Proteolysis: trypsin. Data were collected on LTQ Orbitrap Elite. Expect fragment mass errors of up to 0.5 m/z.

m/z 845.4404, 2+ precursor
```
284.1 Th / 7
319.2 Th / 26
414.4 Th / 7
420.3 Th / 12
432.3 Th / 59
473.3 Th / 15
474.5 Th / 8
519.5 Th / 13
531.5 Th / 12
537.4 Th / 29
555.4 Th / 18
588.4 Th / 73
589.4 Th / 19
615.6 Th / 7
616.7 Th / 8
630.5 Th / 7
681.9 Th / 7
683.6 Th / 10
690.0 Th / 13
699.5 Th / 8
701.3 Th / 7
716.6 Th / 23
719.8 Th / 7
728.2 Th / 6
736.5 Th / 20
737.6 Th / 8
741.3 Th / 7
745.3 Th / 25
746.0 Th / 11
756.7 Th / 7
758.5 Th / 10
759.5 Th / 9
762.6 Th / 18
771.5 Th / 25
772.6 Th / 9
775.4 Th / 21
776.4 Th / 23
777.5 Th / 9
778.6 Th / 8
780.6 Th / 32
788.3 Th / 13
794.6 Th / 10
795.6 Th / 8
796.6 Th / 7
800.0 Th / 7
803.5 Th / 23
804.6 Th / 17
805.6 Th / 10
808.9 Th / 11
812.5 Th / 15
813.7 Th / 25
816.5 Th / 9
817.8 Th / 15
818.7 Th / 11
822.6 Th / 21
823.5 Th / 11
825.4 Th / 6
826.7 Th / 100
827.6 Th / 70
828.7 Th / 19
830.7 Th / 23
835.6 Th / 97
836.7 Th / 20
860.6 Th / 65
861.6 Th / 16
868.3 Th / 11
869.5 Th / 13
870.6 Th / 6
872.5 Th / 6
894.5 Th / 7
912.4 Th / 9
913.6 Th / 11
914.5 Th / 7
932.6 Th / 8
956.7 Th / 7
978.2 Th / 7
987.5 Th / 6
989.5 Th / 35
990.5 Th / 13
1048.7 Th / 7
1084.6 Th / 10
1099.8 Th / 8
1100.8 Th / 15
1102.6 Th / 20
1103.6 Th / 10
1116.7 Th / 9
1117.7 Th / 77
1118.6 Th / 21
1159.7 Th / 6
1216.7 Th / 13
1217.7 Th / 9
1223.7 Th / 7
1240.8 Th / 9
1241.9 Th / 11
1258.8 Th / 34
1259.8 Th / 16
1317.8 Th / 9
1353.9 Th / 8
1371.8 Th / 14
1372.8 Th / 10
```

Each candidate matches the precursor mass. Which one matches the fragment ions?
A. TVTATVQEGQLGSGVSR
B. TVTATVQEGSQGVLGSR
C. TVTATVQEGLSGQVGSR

Chosen: B (TVTATVQEGSQGVLGSR).

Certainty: 99%
Peak labels: {"b3-H2O": 284.1, "y3": 319.2, "y4-H2O": 414.4, "y4": 432.3, "y5": 531.5, "b6-H2O": 555.4, "y6": 588.4, "y6 isotope": 589.4, "y7-NH3": 699.5, "y7": 716.6, "y8": 803.5, "b8-H2O": 812.5, "b8": 830.7, "y9": 860.6, "y9 isotope": 861.6, "b9-H2O": 869.5, "b10-H2O": 956.7, "y10": 989.5, "y10 isotope": 990.5, "b11-H2O": 1084.6, "b11": 1102.6, "b11 isotope": 1103.6, "y11": 1117.7, "y11 isotope": 1118.6, "b12": 1159.7, "y12": 1216.7, "y12 isotope": 1217.7, "b13-H2O": 1240.8, "b13": 1258.8, "b13 isotope": 1259.8, "y13": 1317.8, "b14": 1371.8, "b14 isotope": 1372.8}